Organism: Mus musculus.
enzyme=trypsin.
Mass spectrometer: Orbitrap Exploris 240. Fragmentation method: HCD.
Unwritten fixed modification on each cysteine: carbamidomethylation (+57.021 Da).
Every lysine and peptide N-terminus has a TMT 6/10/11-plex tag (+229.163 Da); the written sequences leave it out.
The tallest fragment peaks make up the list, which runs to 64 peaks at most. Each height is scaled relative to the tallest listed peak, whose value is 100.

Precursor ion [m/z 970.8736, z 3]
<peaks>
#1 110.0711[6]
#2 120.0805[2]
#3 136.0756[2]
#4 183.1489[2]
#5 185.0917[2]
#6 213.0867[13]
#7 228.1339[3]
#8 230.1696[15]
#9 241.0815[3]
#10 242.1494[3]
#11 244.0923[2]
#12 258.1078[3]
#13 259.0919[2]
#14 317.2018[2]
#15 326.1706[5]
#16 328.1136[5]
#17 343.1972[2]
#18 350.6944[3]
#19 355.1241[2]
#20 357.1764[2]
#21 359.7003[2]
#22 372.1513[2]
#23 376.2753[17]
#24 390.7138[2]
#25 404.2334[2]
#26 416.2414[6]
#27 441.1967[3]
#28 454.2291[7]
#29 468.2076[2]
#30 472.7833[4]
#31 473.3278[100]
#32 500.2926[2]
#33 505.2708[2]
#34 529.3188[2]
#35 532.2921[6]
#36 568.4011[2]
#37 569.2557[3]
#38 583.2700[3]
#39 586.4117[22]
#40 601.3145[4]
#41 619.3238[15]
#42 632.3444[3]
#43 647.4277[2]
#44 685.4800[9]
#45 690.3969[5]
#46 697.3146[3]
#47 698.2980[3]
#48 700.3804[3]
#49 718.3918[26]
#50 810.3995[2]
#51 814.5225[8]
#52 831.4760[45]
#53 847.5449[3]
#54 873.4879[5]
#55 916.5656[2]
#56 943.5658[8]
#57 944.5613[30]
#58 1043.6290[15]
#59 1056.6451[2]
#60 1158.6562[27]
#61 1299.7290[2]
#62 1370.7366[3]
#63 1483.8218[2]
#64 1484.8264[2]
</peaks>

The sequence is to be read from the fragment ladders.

Precursor (3+) at m/z 970.8736: neutral mass 2909.599 Da.

y series read C-terminus first; origin at water plus a proton (19.018):
y1 376.2753: +357.2575 = K(+229.16)
y2 473.3278: +97.0525 = P
y3 586.4117: +113.0839 = L/I
y4 685.4800: +99.0683 = V
y5 814.5225: +129.0425 = E
y6 943.5658: +129.0433 = E
y7 1056.6451: +113.0793 = L/I
y9 1299.7290: +243.0839 = possibly D + Q, or E + N, or G + W (order not shown)
From the final y ion to the whole peptide (MH+): 1610.88 = a gap that this step does not resolve

The b-ion series, read from the N-terminus, with a start of 1.007 (one proton):
b1 317.2018: +316.1945 = S with the terminal +229.16
b2 404.2334: +87.0316 = S
b? 532.2921: +128.0587 = possibly Q, or A + G (order not shown)
b? 619.3238: +87.0317 = S
b? 718.3918: +99.0680 = V
b? 831.4760: +113.0842 = L/I
b? 944.5613: +113.0853 = L/I
b? 1043.6290: +99.0677 = V
b? 1158.6562: +115.0272 = D
b? 1370.7366: +212.0804 = possibly D + P (order not shown)
b? 1483.8218: +113.0852 = L/I

Between the cleavages of b 1483.8218 and y 1299.7290, by the precursor mass: 128.06 = Q

These singly charged ions give only part of the sequence: SS[gap 128.0587]SVLLVD[gap 212.0804]LQ[gap 243.0839]LEEVLPK. Read L as L or I.

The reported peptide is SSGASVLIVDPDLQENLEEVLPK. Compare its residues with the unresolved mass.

Gap 128.0587 -> GA (128.059)
Gap 212.0804 -> PD (212.080)
Gap 243.0839 -> EN (243.086)
The whole peptide comes to 2909.600 Da, against 2909.599 measured.

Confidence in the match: near certain, 99%
Peaks accounted for: y1 = 376.28, y2 = 473.33, y3 = 586.41, y4 = 685.48, y5 = 814.52, y6 = 943.57, y7 = 1056.65, y9 = 1299.73, b1 = 317.20, b2 = 404.23, b4 = 532.29, b5 = 619.32, b6 = 718.39, b7 = 831.48, b8 = 944.56, b9 = 1043.63, b10 = 1158.66, b12 = 1370.74, b13 = 1483.82, y3-18 = 568.40, b5-18 = 601.31, b6-18 = 700.38, a6 = 690.40, a8 = 916.57, internal-DP-28 = 185.09, internal-DP = 213.09, internal-NL = 228.13, internal-EE-18 = 241.08, internal-LQ = 242.15, internal-EN = 244.09, internal-QE = 258.11, internal-EE = 259.09, internal-PDL = 326.17, internal-DPD = 328.11, internal-DLQ = 357.18, internal-QEN = 372.15, internal-DPDL = 441.20, internal-PDLQ = 454.23, internal-PDLQE = 583.27, internal-PDLQEN = 697.31, tag ion = 230.17, b13 iso1 = 1484.83